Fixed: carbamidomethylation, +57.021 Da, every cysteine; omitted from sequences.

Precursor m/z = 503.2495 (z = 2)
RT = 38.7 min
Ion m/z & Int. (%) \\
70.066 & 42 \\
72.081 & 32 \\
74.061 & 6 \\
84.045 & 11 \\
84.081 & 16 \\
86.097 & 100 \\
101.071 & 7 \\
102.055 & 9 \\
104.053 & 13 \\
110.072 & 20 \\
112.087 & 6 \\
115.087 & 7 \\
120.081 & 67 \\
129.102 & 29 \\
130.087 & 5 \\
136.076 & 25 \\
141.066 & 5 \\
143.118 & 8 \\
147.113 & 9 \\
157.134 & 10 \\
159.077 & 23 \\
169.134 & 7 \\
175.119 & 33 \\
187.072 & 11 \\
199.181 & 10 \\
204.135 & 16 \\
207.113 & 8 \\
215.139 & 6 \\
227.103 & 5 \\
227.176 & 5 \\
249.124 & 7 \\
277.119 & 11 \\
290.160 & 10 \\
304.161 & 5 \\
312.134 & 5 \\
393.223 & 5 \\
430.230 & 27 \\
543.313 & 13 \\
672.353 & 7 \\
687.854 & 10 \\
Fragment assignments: 147.113 is y1 +K, 204.135 is y2 +G, 430.230 is y4 +PE, 543.313 is y5 +L, 672.353 is y6 +E, 187.072 is b2 +DA, 129.102 is y1-H2O, 130.087 is y1-NH3, 159.077 is a2, 227.103 is int PE, 249.124 is int FE-CO, 277.119 is int FE, 70.066 is imm. P, 84.045 is imm. E-H2O, 84.081 is imm. K-NH3, 86.097 is imm. L/I, 102.055 is imm. E, 120.081 is imm. F
Putative peptide: DAFELPEGK, 0.99
PTMs: none | Molecular formula: C45H68N10O16 | Calculated mass: 1004.4815 Da | Backbone bonds with an ion: 6 of 8 | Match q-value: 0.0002 | Species: Streptomyces peucetius | Residues the ladder does not order: D1-A2, P6-E7

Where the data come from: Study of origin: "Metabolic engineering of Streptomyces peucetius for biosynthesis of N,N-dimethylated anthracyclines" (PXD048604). The sample material stems from Streptomyces peucetius subsp. caesius. Proteins were digested with trypsin. Mass spectrometer: Q Exactive HF. Fragmentation method: HCD.